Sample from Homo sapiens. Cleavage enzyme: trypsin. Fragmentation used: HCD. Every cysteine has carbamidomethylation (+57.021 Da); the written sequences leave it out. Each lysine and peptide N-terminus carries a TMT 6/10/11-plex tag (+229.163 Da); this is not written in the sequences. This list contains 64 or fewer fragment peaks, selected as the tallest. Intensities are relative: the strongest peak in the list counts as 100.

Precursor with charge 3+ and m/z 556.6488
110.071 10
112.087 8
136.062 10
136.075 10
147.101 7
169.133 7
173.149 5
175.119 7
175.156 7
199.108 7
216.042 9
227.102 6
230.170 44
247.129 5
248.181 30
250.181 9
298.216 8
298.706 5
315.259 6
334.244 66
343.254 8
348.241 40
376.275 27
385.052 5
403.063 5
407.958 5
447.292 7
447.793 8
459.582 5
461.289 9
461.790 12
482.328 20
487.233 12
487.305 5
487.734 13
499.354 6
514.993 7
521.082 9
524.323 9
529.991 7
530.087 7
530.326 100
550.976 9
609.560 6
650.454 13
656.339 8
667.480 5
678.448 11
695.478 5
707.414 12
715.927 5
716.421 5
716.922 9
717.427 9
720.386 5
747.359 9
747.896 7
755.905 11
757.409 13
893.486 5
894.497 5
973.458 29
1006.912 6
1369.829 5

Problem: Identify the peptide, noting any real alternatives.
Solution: IRPVPEY(ph)QK (confident)

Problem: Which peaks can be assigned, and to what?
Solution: imm R-NH3 (112.09) | imm Y (136.08) | imm Y(ph) (216.04) | whole tag (230.17) | b2(2+) (250.18) | b3(2+) (298.71) | a1 (315.26) | b1 (343.25) | b4(2+) (348.24) | y1 (376.28) | b6(2+) (461.29) | b2-NH3 (482.33) | y5(2+) (487.23) | y2-NH3 (487.31) | y5(2+) M+1 (487.73) | b2 (499.35) | precursor-NH3(3+) (550.98) | a4 (667.48) | b4-NH3 (678.45) | b4 (695.48) | y3 (747.36) | y5 (973.46)

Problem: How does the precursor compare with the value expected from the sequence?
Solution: Using the theoretical m/z of 556.6477, one obtains an error of +1.9 ppm.

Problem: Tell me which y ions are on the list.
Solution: y1, y3 and y5.